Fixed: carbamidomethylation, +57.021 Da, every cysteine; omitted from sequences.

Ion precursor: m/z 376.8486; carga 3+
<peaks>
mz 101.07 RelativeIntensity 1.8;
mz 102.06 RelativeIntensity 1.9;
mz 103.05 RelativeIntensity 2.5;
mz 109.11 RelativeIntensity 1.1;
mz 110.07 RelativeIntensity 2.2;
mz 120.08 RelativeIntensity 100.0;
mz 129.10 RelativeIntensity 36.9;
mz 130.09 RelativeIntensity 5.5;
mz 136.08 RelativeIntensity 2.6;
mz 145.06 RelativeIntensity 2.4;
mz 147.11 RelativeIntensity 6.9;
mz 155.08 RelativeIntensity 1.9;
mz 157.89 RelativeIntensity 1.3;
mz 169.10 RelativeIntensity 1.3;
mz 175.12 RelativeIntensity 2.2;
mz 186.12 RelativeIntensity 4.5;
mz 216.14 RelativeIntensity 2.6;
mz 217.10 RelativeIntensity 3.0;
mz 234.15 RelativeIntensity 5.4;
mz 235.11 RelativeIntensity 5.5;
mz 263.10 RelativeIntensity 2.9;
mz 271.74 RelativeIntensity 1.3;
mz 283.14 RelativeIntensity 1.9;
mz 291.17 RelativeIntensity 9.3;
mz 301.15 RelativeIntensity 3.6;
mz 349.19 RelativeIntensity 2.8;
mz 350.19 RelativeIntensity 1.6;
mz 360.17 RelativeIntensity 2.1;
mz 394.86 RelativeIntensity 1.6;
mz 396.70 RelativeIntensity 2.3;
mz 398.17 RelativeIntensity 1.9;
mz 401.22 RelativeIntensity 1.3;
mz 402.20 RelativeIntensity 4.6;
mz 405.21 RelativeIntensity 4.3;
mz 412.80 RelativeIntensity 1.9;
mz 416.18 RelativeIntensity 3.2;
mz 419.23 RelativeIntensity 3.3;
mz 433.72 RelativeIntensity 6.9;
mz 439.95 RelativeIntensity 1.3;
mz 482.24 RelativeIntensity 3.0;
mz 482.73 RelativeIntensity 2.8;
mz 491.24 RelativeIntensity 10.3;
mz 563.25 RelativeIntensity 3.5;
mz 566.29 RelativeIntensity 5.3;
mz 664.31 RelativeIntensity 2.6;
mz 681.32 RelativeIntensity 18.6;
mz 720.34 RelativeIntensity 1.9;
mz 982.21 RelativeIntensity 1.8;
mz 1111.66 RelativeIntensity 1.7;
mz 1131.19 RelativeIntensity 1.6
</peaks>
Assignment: FDGKDFQGSK (confidence 99%)
Elemental formula: C50H73N13O17
Theoretical neutral mass: 1127.5247 Da
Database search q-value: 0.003
Protein's organism: Homo sapiens
Termini: one end was not made by the enzyme
Residues the ladder does not order: none
What each peak is: 120.08 imm F, 129.10 y1-H2O, 681.32 y6, 491.24 y9(2+), 291.17 y3, 433.72 y8(2+), 147.11 y1, 130.09 y1-NH3, 235.11 a2, 234.15 y2, 566.29 y5, 402.20 y4-NH3, 186.12 internal GK, 405.21 y7(2+), 301.15 internal DGK, 563.25 b5, 419.23 y4, 416.18 internal DGKD, 482.24 y9-H2O(2+), 263.10 b2, 482.73 y9-NH3(2+), 216.14 y2-H2O, 145.06 internal GS, 396.70 y7-NH3(2+), 101.07 imm Q, 401.22 y4-H2O

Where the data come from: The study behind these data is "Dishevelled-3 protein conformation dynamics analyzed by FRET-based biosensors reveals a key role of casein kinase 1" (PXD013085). The sample comes from Homo sapiens. Experimental condition: strain: HEK293; material: immunoprecipitated FLAG-DVL3 gel band from cells; genotype: FLAG-DVL3 overexpression; extract: TiO2 phosphopeptide enrichment; method: nanoLC-MS/MS DDA HCD, 65 min gradient. Peptides were generated by digestion with trypsin. Ion dissociation was performed by HCD.